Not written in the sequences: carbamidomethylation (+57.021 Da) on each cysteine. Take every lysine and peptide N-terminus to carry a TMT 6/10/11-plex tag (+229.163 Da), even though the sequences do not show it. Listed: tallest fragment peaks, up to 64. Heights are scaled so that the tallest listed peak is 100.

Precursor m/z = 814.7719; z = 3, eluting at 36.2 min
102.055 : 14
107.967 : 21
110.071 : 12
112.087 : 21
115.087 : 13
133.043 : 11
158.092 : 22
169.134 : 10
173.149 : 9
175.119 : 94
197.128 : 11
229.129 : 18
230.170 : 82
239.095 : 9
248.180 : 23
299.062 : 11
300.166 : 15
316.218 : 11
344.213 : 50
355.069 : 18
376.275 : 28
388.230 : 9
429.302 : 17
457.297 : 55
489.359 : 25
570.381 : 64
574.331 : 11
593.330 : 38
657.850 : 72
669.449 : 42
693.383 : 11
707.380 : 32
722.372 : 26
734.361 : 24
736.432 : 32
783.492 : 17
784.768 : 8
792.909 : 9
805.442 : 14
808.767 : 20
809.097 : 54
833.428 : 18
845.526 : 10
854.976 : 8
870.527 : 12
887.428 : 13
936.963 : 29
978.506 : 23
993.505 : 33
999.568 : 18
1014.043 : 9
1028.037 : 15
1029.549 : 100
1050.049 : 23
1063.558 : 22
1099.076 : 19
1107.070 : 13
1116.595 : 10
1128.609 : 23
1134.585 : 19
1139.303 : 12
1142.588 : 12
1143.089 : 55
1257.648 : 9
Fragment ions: immonium E 102.06; immonium R-NH3 112.09; immonium C(cam) 133.04; y1-NH3 158.09; PV-CO internal 169.13; y1 175.12; PV internal 197.13; y2-NH3 229.13; cleaved tag 230.17; y3-NH3 300.17; a1 316.22; b1 344.21; y4 388.23; a2 429.30; b2 457.30; b3 570.38; y6 574.33; y11++ 593.33; y12++ 657.85; b4 669.45; b10++ 707.38; y13++ 722.37; y7 734.36; b5 783.49; b12++ 805.44; prec-H2O+++ 808.77; prec-NH3+++ 809.10; y8 833.43; b13++ 854.98; b6 870.53; y16++ 887.43; y17++ 936.96; b15++ 978.51; y18++ 993.51; b7 999.57; b16++ 1028.04; y10 1029.55; y19++ 1050.05; b17++ 1063.56; b18++ 1099.08; b8 1128.61; b19++ 1134.59; b9 1257.65
Peptide: NLIVNSEEERPVVCSVAAAR
Confidence: high, 99%
Modified residues: only the fixed ones
Calculated mass: 2441.2899 Da
Intensity explained: 78%
Bond coverage: 18 of 19
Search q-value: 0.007
Source protein: PIgR (pigr, A0A7S8FJZ1)
Residues: 158-177
Order taken from the database: P11-V12

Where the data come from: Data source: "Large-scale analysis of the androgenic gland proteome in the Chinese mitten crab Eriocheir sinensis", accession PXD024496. Biological source: Eriocheir sinensis. The sample: material: androgenic gland. The digest was prepared with trypsin. Precursors were fragmented using HCD; instrument: Q Exactive HF.